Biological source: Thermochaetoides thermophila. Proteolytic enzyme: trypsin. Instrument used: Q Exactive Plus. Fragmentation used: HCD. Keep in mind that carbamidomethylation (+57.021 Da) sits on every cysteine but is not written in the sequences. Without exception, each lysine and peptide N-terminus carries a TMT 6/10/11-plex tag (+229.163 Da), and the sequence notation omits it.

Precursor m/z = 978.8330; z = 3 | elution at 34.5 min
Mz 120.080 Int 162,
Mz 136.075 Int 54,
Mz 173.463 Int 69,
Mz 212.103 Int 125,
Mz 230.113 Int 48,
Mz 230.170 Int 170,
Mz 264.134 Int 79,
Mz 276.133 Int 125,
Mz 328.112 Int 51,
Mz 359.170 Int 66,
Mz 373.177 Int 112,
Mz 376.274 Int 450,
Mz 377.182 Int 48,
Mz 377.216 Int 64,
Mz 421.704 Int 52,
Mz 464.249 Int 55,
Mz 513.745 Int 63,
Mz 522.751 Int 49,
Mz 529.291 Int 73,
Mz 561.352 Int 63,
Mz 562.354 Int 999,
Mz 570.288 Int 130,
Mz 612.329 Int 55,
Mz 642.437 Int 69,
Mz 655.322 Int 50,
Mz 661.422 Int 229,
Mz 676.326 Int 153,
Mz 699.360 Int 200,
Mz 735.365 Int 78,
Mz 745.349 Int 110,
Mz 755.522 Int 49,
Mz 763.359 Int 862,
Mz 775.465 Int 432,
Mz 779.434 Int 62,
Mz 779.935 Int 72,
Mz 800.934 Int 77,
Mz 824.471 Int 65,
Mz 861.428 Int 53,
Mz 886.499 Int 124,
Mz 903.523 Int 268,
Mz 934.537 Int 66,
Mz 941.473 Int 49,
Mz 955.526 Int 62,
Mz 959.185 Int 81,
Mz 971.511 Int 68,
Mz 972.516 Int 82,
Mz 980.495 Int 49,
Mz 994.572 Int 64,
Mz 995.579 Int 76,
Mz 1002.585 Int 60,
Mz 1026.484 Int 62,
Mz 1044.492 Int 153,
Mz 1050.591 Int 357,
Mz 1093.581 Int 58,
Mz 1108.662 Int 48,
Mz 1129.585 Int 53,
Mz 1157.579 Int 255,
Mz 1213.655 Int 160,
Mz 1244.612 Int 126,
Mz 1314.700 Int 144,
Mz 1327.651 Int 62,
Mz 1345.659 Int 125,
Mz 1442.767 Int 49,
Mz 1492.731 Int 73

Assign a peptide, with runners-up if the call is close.
1) GQNM(+15.99)SPPSLSTFQTYFQNVWK, probability 99%

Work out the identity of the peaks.
F immonium = 120.080, Y immonium = 136.075, int(QT-H2O) = 212.103, int(QT) = 230.113, tag ion = 230.170, int(FQ) = 276.133, int(TFQ-H2O) = 359.170, y1 = 376.274, int(TFQ) = 377.182, b3 = 529.291, y2 = 562.354, b4-CH4SO = 612.329, y3 = 661.422, b4 = 676.326, b5-CH4SO = 699.360, a5 = 735.365, b5-H2O = 745.349, b5 = 763.359, y4 = 775.465, y5-NH3 = 886.499, y5 = 903.523, b8-CH4SO = 980.495, b8-H2O = 1026.484, b8 = 1044.492, y6 = 1050.591, b9-CH4SO = 1093.581, a9 = 1129.585, b9 = 1157.579, y7 = 1213.655, b10 = 1244.612, y8 = 1314.700, b11-H2O = 1327.651, b11 = 1345.659, y9 = 1442.767, b12 = 1492.731

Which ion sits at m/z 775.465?
Assignment for m/z 775.465: y4, i.e. the last 4 residues (NVWK), charge 1+.